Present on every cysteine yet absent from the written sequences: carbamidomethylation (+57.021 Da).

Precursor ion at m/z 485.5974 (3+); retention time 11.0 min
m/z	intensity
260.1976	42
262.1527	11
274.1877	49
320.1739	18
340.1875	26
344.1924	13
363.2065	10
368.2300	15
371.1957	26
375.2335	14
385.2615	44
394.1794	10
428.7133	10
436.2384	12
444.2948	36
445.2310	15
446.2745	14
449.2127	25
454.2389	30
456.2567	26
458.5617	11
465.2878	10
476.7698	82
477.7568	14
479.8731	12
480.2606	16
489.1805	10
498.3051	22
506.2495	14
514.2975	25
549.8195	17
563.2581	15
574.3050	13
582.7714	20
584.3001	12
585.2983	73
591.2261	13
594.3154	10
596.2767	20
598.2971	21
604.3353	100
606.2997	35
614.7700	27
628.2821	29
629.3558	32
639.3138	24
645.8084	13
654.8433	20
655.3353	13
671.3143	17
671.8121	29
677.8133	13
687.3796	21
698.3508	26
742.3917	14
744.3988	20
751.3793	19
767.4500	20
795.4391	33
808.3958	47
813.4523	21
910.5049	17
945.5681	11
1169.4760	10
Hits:
1) VRELMKGEDHLK (0.90)
Mods: none | Backbone bonds with an ion: 4 of 11 | Taxon: Myxococcus xanthus | Measured neutral mass: 1453.770 Da | Residues whose order the peaks leave open: V1-L4, M5-K6, G7-H10
Peak identities: y2 260.20 | b4 498.31 | b10^2+ 598.30 | b11^2+ 654.84 | y6 698.35
Looks chimeric with: RAVEEPLR (2+, m/z 485.28): b4 456.26 | y4 514.30 | b5 585.30 | b7 795.44 | y7 813.45

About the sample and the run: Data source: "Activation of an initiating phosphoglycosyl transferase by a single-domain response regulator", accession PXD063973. Sample: Myxococcus xanthus DK 1622. The sample: strain: DK1622 background; material: cells. Digested with trypsin. Fragment spectra were generated by HCD and measured on Orbitrap Exploris 480.